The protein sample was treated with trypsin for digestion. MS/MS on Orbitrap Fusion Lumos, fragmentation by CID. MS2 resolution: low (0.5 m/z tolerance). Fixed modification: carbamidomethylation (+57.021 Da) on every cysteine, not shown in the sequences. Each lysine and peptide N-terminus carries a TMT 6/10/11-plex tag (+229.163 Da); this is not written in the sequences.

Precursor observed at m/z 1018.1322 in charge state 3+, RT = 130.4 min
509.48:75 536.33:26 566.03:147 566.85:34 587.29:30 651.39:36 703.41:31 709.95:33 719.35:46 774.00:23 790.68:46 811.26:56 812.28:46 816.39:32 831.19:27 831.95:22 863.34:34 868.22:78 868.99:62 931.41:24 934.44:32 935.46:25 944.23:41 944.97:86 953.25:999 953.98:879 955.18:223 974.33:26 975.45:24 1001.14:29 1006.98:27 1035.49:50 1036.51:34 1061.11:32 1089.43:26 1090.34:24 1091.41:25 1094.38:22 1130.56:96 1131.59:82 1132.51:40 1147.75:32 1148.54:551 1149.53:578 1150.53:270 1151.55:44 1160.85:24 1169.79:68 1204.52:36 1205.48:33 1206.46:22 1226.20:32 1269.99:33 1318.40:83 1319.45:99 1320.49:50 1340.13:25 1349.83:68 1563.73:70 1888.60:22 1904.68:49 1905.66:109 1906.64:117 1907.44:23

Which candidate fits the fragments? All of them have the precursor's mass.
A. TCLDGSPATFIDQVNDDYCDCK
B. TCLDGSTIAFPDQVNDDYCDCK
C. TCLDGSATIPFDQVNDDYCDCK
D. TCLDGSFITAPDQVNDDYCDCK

C.

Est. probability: 99%
Fragment annotation: 651.39 = y3; 811.26 = y4; 974.33 = y5; 1089.43 = y6; 1204.52 = y7; 1318.40 = y8; 1904.68 = y13; 953.25 = y13 2+; 719.35 = b4; 863.34 = b6; 934.44 = b7; 1035.49 = b8; 1148.54 = b9; 1130.56 = b9-H2O or y17-NH3 2+; 1036.51 = b8 iso1; 1205.48 = y7 iso1